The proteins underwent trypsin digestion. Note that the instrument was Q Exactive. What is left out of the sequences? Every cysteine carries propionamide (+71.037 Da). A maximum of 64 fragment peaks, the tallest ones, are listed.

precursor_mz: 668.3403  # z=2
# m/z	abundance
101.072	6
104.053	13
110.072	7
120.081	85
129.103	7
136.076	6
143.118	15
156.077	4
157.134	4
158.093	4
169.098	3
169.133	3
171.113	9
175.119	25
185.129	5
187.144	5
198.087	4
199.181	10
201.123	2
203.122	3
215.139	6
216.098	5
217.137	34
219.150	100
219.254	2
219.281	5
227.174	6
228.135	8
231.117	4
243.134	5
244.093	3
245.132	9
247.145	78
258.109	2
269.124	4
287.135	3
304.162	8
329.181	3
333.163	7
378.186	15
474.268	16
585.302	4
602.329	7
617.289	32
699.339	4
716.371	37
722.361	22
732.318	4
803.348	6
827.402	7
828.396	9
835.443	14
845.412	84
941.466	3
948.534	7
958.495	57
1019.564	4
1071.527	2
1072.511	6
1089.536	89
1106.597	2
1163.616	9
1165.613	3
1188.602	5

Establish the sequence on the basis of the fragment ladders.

A neutral mass of 1334.666 Da follows from the precursor at m/z 668.3403 with charge 2+.

Series: y; read from: C-terminus; start: water plus a proton (19.018):
y1 175.119: +156.101 = R
y2 304.162: +129.043 = E
y4 474.268: +170.106 = a gap that could be A + V, or G + L/I
y5 602.329: +128.061 = Q
y6 716.371: +114.042 = N
y7 845.412: +129.041 = E
y8 958.495: +113.083 = L/I
y9 1089.536: +131.041 = M
y10 1188.602: +99.066 = V
Last y ion to whole peptide (MH+): 147.07 = F

The b ladder begins at 1.007 (a proton) and is read from the N-terminus:
b2 247.145: +246.138 = a gap that could be F + V
b3 378.186: +131.041 = M

Partial sequence: FVMLENQ<170.106>ER. L = Leu or Ile.

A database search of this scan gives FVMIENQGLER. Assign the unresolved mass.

GL accounts for the 170.106 gap (calc. 170.106).
Calculated mass 1334.665 Da; observed 1334.666 Da.

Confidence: confident
Peak labels:
- 101.072: Q immonium
- 104.053: M immonium
- 120.081: F immonium
- 143.118: int GL-CO
- 158.093: y1-NH3
- 171.113: int GL
- 175.119: y1
- 203.122: int VM-CO
- 215.139: int IE-CO
- 216.098: int EN-CO
- 217.137: int MI-CO
- 219.150: a2
- 231.117: int VM
- 243.134: int IE
- 244.093: int EN
- 245.132: int MI
- 247.145: b2
- 287.135: y2-NH3
- 304.162: y2
- 378.186: b3
- 474.268: y4
- 585.302: y5-NH3
- 602.329: y5
- 699.339: y6-NH3
- 716.371: y6
- 827.402: y7-H2O
- 845.412: y7
- 941.466: y8-NH3
- 958.495: y8
- 1071.527: y9-H2O
- 1072.511: y9-NH3
- 1089.536: y9
- 1188.602: y10